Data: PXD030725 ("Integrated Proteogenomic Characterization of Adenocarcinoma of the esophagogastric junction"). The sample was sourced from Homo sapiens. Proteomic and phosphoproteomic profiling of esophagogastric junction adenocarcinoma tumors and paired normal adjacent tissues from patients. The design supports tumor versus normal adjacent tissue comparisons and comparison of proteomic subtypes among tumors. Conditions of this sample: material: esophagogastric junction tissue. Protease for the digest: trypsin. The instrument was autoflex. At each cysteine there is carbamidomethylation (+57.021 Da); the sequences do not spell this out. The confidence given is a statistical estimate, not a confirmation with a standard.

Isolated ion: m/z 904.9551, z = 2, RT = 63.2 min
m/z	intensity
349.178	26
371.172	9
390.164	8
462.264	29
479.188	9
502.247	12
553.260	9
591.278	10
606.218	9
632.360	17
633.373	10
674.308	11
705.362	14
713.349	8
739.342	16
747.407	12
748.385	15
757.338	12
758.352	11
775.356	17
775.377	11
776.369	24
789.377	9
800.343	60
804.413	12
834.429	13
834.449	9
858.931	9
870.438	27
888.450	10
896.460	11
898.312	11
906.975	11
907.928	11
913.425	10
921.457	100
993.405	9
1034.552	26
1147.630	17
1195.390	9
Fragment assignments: 349.178 y3 | 462.264 y4 | 747.407 y7 | 834.429 y8 | 921.457 y9 | 1034.552 y10 | 1147.630 y11 | 502.247 b5 | 775.356 b7 | 888.450 b8 | 870.438 b8-H2O | 896.460 precursor-NH3++
Proposed peptide: TTLADCLISSN(+0.98)GIISSR - high
Modified residues: deamidation on N11; Formula: C74H129N21O29S; Bonds covered: 8 of 16; Source protein: Elongation factor-like GTPase 1 (EFL1, Q7Z2Z2); Location: 33-49; Measured neutral mass: 1807.896 Da